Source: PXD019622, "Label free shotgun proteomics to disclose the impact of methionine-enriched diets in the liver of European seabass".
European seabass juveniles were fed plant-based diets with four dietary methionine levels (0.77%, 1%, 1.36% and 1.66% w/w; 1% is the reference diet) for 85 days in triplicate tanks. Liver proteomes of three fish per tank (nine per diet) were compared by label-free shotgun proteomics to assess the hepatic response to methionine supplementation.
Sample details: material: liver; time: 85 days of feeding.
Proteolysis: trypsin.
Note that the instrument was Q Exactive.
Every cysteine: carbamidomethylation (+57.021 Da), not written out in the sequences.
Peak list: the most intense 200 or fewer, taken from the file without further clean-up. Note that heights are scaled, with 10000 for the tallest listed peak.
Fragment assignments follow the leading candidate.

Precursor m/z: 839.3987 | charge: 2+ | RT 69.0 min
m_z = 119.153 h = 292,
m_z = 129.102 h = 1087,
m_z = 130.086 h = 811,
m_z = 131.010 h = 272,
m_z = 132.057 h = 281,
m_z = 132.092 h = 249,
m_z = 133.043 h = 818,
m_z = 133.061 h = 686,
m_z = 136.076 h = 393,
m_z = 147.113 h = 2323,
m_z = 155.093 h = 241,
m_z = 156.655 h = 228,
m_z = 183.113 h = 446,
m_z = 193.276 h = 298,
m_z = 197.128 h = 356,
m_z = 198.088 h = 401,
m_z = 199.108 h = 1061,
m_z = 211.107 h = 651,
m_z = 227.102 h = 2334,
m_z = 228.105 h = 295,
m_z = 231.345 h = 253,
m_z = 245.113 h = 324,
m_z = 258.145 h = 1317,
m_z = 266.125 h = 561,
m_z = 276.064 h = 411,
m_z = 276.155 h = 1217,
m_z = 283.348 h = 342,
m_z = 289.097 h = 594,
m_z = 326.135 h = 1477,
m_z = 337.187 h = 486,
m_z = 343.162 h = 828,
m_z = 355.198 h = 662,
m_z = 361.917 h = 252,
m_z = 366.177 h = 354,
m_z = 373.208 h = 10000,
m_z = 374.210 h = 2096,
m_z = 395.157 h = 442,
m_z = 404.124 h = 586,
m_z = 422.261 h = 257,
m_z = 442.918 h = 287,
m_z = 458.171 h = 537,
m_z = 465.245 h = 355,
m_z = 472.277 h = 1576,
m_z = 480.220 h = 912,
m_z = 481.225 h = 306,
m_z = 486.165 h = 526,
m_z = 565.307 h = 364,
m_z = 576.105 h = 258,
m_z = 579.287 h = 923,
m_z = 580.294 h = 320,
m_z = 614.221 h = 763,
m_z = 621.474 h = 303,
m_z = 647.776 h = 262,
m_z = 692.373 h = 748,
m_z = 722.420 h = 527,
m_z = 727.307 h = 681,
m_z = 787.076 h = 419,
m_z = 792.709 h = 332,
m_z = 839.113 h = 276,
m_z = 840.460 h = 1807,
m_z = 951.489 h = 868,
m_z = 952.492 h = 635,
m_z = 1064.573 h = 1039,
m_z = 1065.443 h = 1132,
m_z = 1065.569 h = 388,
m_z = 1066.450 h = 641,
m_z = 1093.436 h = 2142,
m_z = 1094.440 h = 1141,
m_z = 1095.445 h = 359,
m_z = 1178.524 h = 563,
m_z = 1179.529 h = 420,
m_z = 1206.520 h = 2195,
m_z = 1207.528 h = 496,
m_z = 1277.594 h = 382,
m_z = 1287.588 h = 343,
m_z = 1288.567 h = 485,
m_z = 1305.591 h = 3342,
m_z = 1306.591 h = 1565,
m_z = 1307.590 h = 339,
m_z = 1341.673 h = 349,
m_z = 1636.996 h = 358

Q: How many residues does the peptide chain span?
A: Its length is 14 residues.

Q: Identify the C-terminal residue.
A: K = lysine.

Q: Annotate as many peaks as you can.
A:
- y1+, 147.11
- y2+, 276.16
- y3+, 373.21
- y4+, 472.28
- y6+, 722.42
- y8+, 951.49
- y9+, 1064.57
- b2+, 211.11
- b3+, 326.14
- b4+, 486.17
- b5+, 614.22
- b6+, 727.31
- b9+, 1093.44
- b10+, 1206.52
- b11+, 1305.59
- y1-H2O+, 129.10
- y1-NH3+, 130.09
- y2-H2O+, 258.15
- y3-H2O+, 355.20
- b11-H2O+, 1287.59
- b11-NH3+, 1288.57
- a2+, 183.11
- a4+, 458.17
- a9+, 1065.44
- a10+, 1178.52
- a11+, 1277.59
- int VP, 197.13
- int PE-CO, 199.11
- int PE, 227.10
- int DC, 276.06
- int CQ, 289.10
- int LND, 343.16
- int DHI, 366.18
- int DCQ, 404.12
- int DHIV, 465.25
- int LNDH, 480.22
- Imm-C(cam), 133.04
- int PE iso1, 228.11
- y3+ iso1, 374.21
- int LNDH iso1, 481.23
- y8+ iso1, 952.49
- y9+ iso1, 1065.57
- a9+ iso1, 1066.45
- b9+ iso1, 1094.44
- b9+ iso2, 1095.45
- a10+ iso1, 1179.53
- b10+ iso1, 1207.53
- b11+ iso1, 1306.59
- b11+ iso2, 1307.59

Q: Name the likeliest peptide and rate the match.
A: (-17.03)-QVDCQLNDHIVPEK - 0.99

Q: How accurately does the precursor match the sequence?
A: Calculated m/z: 839.3987; error: 0.0 ppm.